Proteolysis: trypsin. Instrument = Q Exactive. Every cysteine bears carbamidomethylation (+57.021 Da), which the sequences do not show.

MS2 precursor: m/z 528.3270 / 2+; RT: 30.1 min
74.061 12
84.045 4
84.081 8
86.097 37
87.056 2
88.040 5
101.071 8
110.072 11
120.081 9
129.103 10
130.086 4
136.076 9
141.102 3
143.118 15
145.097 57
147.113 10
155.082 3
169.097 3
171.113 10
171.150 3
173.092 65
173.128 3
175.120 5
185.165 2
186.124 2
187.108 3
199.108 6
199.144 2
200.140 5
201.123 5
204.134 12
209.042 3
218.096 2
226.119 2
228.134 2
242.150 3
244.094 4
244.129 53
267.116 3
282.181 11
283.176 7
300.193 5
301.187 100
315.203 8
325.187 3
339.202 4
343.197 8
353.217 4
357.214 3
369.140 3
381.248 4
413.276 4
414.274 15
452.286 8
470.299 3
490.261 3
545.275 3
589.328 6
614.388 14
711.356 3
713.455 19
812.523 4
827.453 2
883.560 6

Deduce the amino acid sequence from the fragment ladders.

Since the precursor at m/z 528.3270 has charge 2+, its neutral mass is 1054.639 Da.

Stepping through the y ions from the C-terminus, beginning from water plus a proton (19.018):
y1 147.113: +128.095 = K
y2 204.134: +57.021 = G
y3 301.187: +97.053 = P
y4 414.274: +113.087 = L/I
y6 614.388: +200.114 = possibly L/I + S, or T + V
y7 713.455: +99.067 = V
y8 812.523: +99.068 = V
y9 883.560: +71.037 = A
Gap from the last y ion to MH+: 172.09 = possibly A + T

Starting from a proton (1.007), the b series reads from the N-terminus:
b2 173.092: +172.085 = possibly A + T
b3 244.129: +71.037 = A
b4 343.197: +99.068 = V

Together the steps give {172.085}AVV{200.114}LPGK, with each open stretch written as its mass. L is written for L/I.

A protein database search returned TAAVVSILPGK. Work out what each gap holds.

TA weighs 172.085, for the gap of 172.085.
SI weighs 200.116, for the gap of 200.114.
Whole peptide: calculated 1054.639 Da, measured 1054.639.

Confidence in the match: high
Assigned peaks:
- y3, 301.187
- b2, 173.092
- a2, 145.097
- b3, 244.129
- imm(L/I), 86.097
- y7, 713.455
- y4, 414.274
- AV-CO internal, 143.118
- y6, 614.388
- a1, 74.061
- y2, 204.134
- VSI-H2O internal, 282.181
- y1, 147.113
- y1-H2O, 129.103
- AV internal, 171.113
- a4, 315.203
- imm(K-NH3), 84.081
- b4, 343.197
- y3-H2O, 283.176
- y9, 883.560
- SI internal, 201.123
- VSI internal, 300.193
- y8, 812.523
- y1-NH3, 130.086
- ILPG internal, 381.248
- VSIL internal, 413.276
- b2-H2O, 155.082
- SI-CO internal, 173.128
- VV-CO internal, 171.150
- y2-NH3, 187.108
- b4-H2O, 325.187
- AVVS internal, 357.214
- AAV internal, 242.150
- b3-H2O, 226.119
- VV internal, 199.144
- y2-H2O, 186.124